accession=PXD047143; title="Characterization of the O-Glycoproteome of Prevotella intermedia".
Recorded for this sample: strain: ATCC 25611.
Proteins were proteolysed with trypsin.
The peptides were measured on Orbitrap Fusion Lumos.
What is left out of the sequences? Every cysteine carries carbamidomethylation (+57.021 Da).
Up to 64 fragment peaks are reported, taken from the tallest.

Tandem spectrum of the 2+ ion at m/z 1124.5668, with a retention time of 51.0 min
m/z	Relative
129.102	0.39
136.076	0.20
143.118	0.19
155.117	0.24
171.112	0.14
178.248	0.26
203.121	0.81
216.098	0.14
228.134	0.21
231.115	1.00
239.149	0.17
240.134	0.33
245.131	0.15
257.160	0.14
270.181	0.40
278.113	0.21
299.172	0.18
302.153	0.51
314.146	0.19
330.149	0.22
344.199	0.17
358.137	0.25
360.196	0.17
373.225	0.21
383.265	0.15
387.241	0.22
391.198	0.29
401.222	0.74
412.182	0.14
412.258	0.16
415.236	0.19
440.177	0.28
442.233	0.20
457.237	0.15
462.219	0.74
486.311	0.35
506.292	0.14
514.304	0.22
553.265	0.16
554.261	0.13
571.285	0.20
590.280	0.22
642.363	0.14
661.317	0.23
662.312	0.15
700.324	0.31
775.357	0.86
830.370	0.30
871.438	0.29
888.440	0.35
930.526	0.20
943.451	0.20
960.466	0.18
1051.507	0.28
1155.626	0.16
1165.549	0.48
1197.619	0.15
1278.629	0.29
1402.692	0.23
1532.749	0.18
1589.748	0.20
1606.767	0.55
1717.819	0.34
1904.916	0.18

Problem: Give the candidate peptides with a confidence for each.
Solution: VMLGIQGGDVLNYINAQKEEG - very high, 99%

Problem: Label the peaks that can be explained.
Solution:
| m/z | ion |
|---|---|
| 136.076 | immonium Y |
| 143.118 | internal LG-CO |
| 171.112 | internal LG |
| 203.121 | a2 |
| 228.134 | internal LN |
| 231.115 | b2 |
| 245.131 | internal ML |
| 257.160 | internal QK |
| 278.113 | internal NY |
| 299.172 | internal GIQ |
| 302.153 | internal MLG |
| 314.146 | internal NAQ |
| 344.199 | b3 |
| 358.137 | internal QGGD |
| 373.225 | a4 |
| 391.198 | internal LNY |
| 401.222 | b4 |
| 412.258 | internal LGIQ |
| 415.236 | internal MLGI |
| 442.233 | internal DVLN |
| 457.237 | internal AQKE |
| 462.219 | y4 |
| 486.311 | a5 |
| 514.304 | b5 |
| 590.280 | y5 |
| 642.363 | b6 |
| 661.317 | y6 |
| 775.357 | y7 |
| 871.438 | b9 |
| 888.440 | y8 |
| 1051.507 | y9 |
| 1165.549 | y10 |
| 1197.619 | b12 |
| 1278.629 | y11 |
| 1589.748 | y15-NH3 |
| 1606.767 | y15 |
| 1717.819 | y16-NH3 |
| 1904.916 | y18 |

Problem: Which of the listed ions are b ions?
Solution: b2, b3, b4, b5, b6, b9 and b12.